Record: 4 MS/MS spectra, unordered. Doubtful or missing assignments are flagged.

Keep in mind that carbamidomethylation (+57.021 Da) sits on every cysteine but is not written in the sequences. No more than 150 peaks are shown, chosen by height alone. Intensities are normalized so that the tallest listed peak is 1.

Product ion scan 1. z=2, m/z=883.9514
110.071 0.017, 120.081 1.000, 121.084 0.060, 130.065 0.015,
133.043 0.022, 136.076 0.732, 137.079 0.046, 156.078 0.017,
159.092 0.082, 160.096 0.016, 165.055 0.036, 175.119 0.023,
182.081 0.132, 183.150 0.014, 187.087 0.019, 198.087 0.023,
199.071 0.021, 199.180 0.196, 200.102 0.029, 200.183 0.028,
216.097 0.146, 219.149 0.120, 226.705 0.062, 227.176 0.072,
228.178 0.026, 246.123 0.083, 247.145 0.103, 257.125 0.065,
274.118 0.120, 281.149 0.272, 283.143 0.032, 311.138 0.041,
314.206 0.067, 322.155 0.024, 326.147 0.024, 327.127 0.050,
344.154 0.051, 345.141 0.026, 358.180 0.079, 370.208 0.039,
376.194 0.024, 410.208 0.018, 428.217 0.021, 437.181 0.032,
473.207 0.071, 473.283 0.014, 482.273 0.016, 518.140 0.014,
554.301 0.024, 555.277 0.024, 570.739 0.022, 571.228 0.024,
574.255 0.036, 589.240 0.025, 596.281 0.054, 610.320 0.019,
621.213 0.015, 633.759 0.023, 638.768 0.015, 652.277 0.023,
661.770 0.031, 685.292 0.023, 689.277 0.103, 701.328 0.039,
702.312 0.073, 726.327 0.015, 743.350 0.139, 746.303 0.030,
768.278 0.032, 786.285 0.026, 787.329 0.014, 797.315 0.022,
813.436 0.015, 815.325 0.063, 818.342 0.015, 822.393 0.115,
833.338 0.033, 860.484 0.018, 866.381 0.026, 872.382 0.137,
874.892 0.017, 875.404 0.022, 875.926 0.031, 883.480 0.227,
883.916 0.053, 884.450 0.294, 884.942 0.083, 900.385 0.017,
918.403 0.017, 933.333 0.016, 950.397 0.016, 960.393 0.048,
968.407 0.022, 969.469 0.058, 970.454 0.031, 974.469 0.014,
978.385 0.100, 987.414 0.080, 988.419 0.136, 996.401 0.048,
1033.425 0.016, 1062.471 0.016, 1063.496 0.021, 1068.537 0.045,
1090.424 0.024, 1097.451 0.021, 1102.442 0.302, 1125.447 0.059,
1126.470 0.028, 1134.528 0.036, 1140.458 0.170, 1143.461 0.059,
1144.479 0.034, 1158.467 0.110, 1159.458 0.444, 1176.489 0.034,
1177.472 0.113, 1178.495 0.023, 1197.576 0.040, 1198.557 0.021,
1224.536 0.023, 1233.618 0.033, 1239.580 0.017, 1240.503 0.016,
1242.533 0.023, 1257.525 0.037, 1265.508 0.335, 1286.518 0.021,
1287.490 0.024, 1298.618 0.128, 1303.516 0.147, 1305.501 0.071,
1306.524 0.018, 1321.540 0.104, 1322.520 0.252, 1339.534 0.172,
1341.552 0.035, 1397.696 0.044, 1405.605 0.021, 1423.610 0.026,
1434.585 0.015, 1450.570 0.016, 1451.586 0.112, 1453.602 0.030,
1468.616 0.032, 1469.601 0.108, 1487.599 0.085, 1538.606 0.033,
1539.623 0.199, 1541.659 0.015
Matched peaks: y5 = 610.320, y7 = 822.393, y8 = 969.469, y9 = 1068.537, y10 = 1197.576, y11 = 1298.618, y12 = 1397.696, b2 = 200.102, b3 = 257.125, b4 = 370.208, imm F = 120.081, imm F isotope = 121.084
Candidates, best first:
1) AQGLVTEVFPDSTFQK 75%

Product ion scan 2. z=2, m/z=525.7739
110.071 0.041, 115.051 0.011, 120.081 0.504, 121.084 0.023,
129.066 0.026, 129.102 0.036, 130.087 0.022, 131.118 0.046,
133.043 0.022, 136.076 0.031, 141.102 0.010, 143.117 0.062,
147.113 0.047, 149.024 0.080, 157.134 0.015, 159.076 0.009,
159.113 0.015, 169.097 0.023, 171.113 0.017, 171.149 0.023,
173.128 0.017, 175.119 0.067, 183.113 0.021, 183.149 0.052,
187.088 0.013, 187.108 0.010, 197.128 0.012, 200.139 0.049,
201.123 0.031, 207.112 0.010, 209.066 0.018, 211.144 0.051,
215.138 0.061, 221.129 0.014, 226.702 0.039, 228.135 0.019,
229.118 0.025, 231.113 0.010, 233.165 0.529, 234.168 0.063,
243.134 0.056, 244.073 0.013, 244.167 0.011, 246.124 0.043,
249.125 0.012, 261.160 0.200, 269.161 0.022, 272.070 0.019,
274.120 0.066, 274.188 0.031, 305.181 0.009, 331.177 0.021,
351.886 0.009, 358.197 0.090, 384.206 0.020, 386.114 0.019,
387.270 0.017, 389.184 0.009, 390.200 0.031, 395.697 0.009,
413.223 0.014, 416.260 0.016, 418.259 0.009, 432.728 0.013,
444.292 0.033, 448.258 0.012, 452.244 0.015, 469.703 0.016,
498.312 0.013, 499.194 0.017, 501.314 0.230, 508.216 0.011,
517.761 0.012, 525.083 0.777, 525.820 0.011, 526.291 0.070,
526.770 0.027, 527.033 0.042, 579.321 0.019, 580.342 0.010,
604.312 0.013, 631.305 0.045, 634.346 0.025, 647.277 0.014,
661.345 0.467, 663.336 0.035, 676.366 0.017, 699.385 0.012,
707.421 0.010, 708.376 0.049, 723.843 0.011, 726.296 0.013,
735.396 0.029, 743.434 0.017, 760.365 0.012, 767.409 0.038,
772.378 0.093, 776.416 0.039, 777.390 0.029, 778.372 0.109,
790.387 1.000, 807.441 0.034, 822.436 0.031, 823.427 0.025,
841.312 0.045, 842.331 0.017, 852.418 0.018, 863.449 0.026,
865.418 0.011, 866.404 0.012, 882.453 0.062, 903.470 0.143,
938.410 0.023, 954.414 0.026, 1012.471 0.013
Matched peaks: y1 = 175.119, y2 = 274.188, y3 = 387.270, y4 = 444.292, y5 = 501.314, y6 = 661.345, y6++ = 331.177, y7 = 790.387, y7++ = 395.697, y8 = 903.470, y8++ = 452.244, b2 = 261.160, b3 = 390.200, y7-H2O = 772.378, a2 = 233.165, internal GG = 115.051, internal GL-CO = 143.117, internal GL = 171.113, internal LE-CO = 215.138, internal GGL = 228.135, internal LE = 243.134, imm F = 120.081, imm C(cam) = 133.043, imm F isotope = 121.084, a2 isotope = 234.168
Candidates, best first:
1) FLECGGLVR 99%
Elemental formula: C46H75N13O13S
Matched intensity: 55%
Cleavages seen: 8 of 8

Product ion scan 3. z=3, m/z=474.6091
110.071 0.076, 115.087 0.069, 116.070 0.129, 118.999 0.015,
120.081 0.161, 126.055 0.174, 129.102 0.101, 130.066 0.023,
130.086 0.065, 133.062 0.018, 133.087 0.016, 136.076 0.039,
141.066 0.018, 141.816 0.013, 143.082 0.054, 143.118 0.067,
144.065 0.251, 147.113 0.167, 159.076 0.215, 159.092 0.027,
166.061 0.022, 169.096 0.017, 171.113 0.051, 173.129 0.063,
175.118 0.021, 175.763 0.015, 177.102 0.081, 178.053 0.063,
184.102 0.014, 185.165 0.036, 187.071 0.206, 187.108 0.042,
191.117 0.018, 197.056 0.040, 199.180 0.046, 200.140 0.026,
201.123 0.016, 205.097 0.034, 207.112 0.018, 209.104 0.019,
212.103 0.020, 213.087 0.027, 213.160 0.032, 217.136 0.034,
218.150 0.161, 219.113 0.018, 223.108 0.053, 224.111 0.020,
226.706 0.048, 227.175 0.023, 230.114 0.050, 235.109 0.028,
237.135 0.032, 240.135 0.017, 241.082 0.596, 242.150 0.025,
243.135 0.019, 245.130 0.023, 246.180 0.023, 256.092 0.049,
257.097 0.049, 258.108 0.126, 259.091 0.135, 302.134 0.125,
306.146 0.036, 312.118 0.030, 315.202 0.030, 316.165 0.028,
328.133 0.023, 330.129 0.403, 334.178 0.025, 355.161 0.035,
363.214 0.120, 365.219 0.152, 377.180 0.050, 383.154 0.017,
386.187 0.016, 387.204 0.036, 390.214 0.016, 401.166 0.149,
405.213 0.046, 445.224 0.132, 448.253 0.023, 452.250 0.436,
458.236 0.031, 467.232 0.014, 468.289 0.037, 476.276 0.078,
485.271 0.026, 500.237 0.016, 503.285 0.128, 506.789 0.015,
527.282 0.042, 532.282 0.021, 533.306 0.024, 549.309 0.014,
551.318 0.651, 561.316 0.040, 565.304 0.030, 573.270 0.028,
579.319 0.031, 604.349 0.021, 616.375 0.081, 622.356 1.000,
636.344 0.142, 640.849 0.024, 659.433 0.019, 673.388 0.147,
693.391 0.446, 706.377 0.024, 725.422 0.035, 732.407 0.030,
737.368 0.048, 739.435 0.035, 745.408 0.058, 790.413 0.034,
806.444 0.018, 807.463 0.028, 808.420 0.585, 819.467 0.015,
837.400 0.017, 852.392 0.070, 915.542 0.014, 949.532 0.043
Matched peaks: y1 = 147.113, y2 = 246.180, y4 = 503.285, y5 = 616.375, y6 = 673.388, b2 = 201.123, b6 = 565.304, b7 = 636.344, b9 = 806.444, y1-H2O = 129.102, y1-NH3 = 130.086, y4-H2O = 485.271, y4-H2O++ = 243.135, a2 = 173.129, imm H = 110.071
Candidates, best first:
1) SLVHAGALGIEQVK 85%
Elemental formula: C63H108N18O19
Matched intensity: 11%
Cleavages seen: 8 of 13

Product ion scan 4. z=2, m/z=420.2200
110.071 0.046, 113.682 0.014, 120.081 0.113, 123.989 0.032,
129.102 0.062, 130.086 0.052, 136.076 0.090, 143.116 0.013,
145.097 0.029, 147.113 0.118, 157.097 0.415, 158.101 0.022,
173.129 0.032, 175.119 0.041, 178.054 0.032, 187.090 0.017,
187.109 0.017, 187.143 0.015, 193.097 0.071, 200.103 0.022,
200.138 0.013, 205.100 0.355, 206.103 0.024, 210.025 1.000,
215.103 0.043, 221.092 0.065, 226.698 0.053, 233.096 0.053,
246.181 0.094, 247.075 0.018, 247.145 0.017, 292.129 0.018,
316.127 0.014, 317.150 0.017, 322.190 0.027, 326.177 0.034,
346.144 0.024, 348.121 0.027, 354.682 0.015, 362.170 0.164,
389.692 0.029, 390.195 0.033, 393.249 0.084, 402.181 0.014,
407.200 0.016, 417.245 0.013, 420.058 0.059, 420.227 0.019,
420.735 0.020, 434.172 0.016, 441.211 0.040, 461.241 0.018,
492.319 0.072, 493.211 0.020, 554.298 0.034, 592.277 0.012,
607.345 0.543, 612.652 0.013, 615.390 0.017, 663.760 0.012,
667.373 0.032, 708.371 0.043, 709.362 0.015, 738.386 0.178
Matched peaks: y1 = 147.113, y2 = 246.181, y3 = 393.249, y4 = 492.319, y5 = 607.345, y6 = 738.386, b2 = 233.096, b3 = 348.121, y1-H2O = 129.102, y1-NH3 = 130.086, a2 = 205.100, internal MDV = 346.144, internal DVF = 362.170, internal DVFV = 461.241, internal MDVF = 493.211, imm F = 120.081, a2 isotope = 206.103
Candidates, best first:
1) TMDVFVK 99%
Elemental formula: C38H62N8O11S
Matched intensity: 43%
Cleavages seen: 6 of 6

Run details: The sample analysed here came from Homo sapiens. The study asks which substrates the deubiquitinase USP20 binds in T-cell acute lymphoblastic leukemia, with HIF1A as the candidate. Protein cleavage by trypsin. Analysis was carried out on Orbitrap Exploris 480. Note that fragments of known charge are reported as if singly charged.